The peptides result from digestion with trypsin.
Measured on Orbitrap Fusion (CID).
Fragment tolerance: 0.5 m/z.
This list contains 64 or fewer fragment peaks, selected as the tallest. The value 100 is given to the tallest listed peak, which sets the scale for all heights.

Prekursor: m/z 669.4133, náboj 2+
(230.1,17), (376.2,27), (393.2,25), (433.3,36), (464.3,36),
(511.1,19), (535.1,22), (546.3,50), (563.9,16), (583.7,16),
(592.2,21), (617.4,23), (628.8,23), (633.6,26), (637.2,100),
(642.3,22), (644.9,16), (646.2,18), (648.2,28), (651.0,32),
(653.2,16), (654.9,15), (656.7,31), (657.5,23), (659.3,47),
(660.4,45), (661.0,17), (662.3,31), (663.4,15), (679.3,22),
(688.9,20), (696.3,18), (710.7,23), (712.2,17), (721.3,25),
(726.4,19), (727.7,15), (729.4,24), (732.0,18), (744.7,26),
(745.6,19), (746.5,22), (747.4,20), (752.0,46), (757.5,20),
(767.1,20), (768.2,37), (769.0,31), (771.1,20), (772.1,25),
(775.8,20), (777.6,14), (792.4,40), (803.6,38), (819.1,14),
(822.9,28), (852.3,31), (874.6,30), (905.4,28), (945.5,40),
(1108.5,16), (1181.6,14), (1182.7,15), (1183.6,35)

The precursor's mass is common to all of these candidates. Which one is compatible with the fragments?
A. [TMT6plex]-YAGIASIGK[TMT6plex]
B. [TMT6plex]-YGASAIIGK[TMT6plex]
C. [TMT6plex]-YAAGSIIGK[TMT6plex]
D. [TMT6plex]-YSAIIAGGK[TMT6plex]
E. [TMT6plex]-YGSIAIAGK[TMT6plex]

[TMT6plex]-YAAGSIIGK[TMT6plex], choice C.

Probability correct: 99%
Fragment annotation: 376.2 -> y1, 433.3 -> y2, 546.3 -> y3, 659.3 -> y4, 746.5 -> y5, 803.6 -> y6, 874.6 -> y7, 945.5 -> y8, 393.2 -> b1, 464.3 -> b2, 535.1 -> b3, 592.2 -> b4, 679.3 -> b5, 792.4 -> b6, 905.4 -> b7, 729.4 -> y5-17